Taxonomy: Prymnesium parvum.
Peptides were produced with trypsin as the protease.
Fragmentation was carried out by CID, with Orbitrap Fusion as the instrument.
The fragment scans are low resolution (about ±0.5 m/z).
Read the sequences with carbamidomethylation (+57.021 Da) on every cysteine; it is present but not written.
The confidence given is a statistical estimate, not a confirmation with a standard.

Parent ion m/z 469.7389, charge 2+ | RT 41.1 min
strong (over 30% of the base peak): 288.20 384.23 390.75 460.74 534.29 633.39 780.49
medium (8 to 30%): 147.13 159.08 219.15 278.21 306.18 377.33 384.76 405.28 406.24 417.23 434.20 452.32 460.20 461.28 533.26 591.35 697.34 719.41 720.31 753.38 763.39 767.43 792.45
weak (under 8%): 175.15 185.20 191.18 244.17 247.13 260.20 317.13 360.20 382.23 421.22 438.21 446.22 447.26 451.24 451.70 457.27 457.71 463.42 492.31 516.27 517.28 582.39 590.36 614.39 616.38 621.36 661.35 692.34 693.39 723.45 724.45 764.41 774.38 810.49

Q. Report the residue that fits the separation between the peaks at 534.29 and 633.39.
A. The residue matching the gap of 99.10 is valine (V), residue mass 99.07.

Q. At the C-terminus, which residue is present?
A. Lysine, symbol K.

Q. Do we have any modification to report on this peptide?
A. Negative.

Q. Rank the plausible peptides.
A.
- ASFVQQMK: 0.99

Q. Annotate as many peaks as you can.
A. y6^2+ (390.75), parent-18^2+ (460.74), y4 (534.29), y6 (780.49), y5 (633.39), b3-18 (288.20), b4 (405.28), y3 (406.24), y7^2+ (434.20), b2 (159.08), b3 (306.18), b7 (792.45), b5 (533.26), y6-17 (763.39), y1 (147.13), y2 or a3 (278.21), b6 (661.35), b7-18 (774.38), y2-18 (260.20), y5-17 (616.38)

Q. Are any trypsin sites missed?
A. Zero missed sites.

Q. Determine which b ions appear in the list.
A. b2, b3, b4, b5, b6 and b7.

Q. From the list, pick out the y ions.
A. y1, y3, y4, y5, y6 and y7.

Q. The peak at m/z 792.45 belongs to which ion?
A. Assignment for m/z 792.45: b7, i.e. the first 7 residues (ASFVQQM), charge 1+.